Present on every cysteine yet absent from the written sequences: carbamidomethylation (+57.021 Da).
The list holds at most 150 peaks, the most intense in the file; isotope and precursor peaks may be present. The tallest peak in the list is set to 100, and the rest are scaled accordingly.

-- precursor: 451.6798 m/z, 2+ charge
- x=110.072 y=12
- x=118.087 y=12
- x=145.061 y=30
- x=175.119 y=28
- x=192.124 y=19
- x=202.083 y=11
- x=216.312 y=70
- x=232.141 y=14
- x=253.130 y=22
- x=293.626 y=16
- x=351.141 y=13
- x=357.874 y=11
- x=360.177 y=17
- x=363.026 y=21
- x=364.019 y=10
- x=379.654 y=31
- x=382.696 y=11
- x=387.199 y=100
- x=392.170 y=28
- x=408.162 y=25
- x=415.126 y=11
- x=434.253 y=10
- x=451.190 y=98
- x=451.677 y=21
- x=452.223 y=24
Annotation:
| m/z | ion |
|---|---|
| 175.119 | y1 |
| 232.141 | y2 |
| 392.170 | y3 |
| 293.626 | y5++ |
| 351.141 | y6++ |
| 379.654 | y7++ |
| 408.162 | y8++ |
| 145.061 | b2 |
| 202.083 | b3 |
| 451.677 | precursor++ |
| 110.072 | immonium H |
Top candidate: SGGDGHCGR
ID confidence: firm
Modified residues: only the fixed ones; Chemical formula: C32H51N15O14S; Precursor mass error: -1.1 ppm; Share of listed intensity explained: 35%; Source protein: Ubiquitin-like modifier-activating enzyme 5 (Uba5, Q8VE47); Protein positions: 27-35; Taxon: Mus musculus

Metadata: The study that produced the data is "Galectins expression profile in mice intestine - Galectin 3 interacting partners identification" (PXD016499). Sampled organism(s): Mus musculus. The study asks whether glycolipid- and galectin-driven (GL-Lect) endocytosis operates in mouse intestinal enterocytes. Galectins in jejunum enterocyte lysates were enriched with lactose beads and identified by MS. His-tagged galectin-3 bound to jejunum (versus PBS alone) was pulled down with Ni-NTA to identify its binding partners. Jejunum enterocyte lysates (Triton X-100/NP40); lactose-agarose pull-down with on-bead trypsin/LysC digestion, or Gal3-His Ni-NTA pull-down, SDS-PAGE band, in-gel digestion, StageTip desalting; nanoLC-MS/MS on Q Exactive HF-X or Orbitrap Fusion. Sample details: strain: C57BL/6; material: jejunum enterocytes. Cleavage enzyme: trypsin. Fragmentation was carried out by HCD.